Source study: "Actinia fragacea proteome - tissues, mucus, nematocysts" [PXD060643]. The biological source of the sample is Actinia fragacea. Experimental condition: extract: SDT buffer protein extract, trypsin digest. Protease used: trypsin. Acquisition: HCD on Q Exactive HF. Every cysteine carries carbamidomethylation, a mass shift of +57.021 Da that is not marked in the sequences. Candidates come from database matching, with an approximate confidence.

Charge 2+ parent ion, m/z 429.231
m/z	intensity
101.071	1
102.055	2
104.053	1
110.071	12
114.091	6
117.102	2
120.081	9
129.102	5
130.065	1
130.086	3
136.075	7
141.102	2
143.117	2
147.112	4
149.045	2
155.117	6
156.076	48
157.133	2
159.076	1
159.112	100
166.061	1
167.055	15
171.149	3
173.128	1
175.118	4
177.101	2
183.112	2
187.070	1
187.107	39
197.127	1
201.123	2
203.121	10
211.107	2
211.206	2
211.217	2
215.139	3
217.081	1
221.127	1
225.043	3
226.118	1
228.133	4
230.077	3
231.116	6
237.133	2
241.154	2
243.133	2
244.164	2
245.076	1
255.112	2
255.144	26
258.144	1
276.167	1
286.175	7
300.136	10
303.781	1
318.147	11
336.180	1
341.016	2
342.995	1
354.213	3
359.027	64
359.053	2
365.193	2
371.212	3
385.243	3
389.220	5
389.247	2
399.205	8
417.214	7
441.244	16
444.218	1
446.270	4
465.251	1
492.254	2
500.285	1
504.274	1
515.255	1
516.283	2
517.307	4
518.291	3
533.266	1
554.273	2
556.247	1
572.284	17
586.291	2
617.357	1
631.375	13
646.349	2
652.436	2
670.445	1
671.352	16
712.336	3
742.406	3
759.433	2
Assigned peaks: y1 +H = 156.076, y2 +V = 255.144, y3 +V = 354.213, y4 +S = 441.244, y4^2+ = 221.127, y5 +M = 572.284, y6 +V = 671.352, y6^2+ = 336.180, b2 +SV = 187.107, b3 +V = 286.175, b4 +M = 417.214, y2-H2O = 237.133, y5-H2O = 554.273, b4-H2O = 399.205, a2 = 159.112, a4 = 389.220, internal-VM-CO = 203.121, internal-VM = 231.116, internal-VMS-H2O = 300.136, internal-VMS = 318.147, immonium M = 104.053, immonium H = 110.071
Suggested sequence: SVVMSVVH, almost certain, 99%
Formula: C37H64N10O11S
Share of listed intensity explained: 58%
Backbone bonds with an ion: 6 of 7
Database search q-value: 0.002
Source protein: ZP domain-containing protein-like isoform X1 (LOC116301747, A0A6P8IIX6)
Residues: 429-436
Measured neutral mass: 856.447 Da
Residues the ladder does not order: S1-V2